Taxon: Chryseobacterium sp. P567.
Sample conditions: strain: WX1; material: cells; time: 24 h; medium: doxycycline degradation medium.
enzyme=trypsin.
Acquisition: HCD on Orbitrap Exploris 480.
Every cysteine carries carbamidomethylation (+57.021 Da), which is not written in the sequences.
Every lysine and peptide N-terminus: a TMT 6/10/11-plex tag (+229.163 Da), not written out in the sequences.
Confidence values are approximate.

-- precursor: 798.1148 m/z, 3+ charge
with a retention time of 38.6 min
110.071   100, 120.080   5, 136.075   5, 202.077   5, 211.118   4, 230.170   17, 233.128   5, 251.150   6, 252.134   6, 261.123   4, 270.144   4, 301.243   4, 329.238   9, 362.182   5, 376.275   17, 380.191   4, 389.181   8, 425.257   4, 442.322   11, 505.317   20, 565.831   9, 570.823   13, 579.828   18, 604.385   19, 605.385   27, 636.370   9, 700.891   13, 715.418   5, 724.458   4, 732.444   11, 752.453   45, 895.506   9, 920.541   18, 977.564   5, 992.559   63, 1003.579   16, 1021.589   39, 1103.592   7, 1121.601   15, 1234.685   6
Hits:
- VLYFPATHLEPYQVEK: 0.99
Elemental formula: C109[13C]8H176N22[15N]2O29
Theoretical neutral mass: 2391.3244 Da
Precursor error: -0.8 ppm
Bond coverage: 14 of 15
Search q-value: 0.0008
Observed mass: 2391.323 Da
Marked peaks:
110.07 → H immonium
992.56 → y6+
752.45 → b4+
1021.59 → b7+
605.39 → b3+
505.32 → y2+
604.39 → y3+
920.54 → b6+
579.83 → b8++
376.28 → y1+
230.17 → tag ion
1003.58 → b7-H2O+
1121.60 → y7+
700.89 → b10++
570.82 → b8-H2O++
732.44 → y4+
442.32 → b2+
329.24 → b1+
636.37 → b9++
895.51 → y5+
389.18 → int. PYQ
1103.59 → y7-H2O+
252.13 → int. PAT-H2O
1234.69 → y8+
251.15 → int. HL
362.18 → int. HLE-H2O
120.08 → F immonium
715.42 → y4-NH3+
136.08 → Y immonium
233.13 → int. PY-CO
724.46 → a4+
301.24 → a1+
270.14 → int. PAT
380.19 → int. HLE
261.12 → int. PY